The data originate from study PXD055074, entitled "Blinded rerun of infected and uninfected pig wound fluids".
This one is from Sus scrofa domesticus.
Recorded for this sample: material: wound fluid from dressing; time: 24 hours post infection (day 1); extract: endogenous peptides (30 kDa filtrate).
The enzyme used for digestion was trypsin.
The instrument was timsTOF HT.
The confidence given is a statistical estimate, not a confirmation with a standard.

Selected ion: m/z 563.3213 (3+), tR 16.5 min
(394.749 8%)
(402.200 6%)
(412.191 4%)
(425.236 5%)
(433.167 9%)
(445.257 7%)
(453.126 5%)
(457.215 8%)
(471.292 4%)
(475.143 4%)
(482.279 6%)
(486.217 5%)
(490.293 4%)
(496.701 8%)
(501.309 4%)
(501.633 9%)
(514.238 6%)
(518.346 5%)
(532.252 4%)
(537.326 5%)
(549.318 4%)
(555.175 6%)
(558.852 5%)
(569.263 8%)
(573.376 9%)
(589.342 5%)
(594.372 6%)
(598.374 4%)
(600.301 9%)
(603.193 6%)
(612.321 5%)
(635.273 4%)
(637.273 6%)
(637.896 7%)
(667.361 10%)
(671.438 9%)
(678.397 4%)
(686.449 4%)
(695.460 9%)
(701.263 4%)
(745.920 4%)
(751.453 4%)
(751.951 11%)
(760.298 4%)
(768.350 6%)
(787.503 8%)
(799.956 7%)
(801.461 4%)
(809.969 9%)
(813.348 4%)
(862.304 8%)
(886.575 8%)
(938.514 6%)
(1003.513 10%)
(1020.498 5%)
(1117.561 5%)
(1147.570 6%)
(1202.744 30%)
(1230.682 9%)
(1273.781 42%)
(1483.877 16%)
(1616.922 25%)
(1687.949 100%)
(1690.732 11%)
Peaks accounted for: y5 = 573.376; y6 +L = 686.449; y7 +T = 787.503; y8 +V = 886.575; y11 +SKT = 1202.744; y12 +A = 1273.781; y14 2+ +DL = 751.453; y15 +D = 1616.922; b5 = 486.217; y14-H2O = 1483.877; y15-H2O 2+ = 799.956; prec = 1687.949
Proposed peptide: ADDLASKTVTLKGQIK, secure, 99%
Mods: none
Molecular formula: C73H130N20O25
Share of listed intensity explained: 44%
Bonds covered: 8 of 15
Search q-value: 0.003
Residues whose order the peaks leave open: D3-L4, S6-T8, K12-K16